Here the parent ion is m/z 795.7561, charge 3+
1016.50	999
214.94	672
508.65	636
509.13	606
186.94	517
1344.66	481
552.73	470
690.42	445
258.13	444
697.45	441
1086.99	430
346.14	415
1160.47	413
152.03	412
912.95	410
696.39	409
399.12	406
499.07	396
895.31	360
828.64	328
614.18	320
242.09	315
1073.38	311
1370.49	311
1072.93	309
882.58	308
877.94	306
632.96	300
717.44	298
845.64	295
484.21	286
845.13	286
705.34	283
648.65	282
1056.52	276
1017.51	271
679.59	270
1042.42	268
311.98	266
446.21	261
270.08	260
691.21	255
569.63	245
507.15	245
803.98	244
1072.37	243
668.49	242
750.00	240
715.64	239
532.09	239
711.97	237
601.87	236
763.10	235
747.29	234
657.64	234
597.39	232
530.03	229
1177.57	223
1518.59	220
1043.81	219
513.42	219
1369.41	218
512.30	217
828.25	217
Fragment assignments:
242.09: b2
258.13: y2-NH3
346.14: y3
484.21: b4
499.07: b9++
597.39: b5
601.87: y12++
690.42: y7
696.39: b6
715.64: y21+++
747.29: b22+++
845.64: y17++
882.58: b8
895.31: y18++
1016.50: y10
1017.51: y10 isotope
1056.52: b21++
1072.93: y21++
Leading candidate: IKLELVGEDDAADPKTGTSVAQK, probability 99%
Modified residues: none
Molecular formula: C102H173N27O38
Error: +1.3 ppm
Explained intensity: 31%
Bond coverage: 12 of 22
From protein: ABC-type transporter, periplasmic component: HAAT family (livK2, Q0K7B6)
Location: 92-114
Taxon: Cupriavidus necator

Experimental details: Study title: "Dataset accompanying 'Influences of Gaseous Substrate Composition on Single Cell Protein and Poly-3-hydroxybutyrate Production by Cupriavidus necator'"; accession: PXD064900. The biological material was derived from Cupriavidus necator H16. Cell lysis and trypsin digestion by pressure cycling; nanoLC 240 min on Ultimate 3000 with Orbitrap Fusion Lumos, data-dependent OT-IT acquisition; label-free quantification in Proteome Discoverer. Sample details: strain: H16 (ATCC 17699); material: cell pellet; medium: defined minimal medium DSM 55 modified. The sample was digested using trypsin. MS/MS acquired on Orbitrap Fusion Lumos. Fragment tolerance: 0.5 m/z.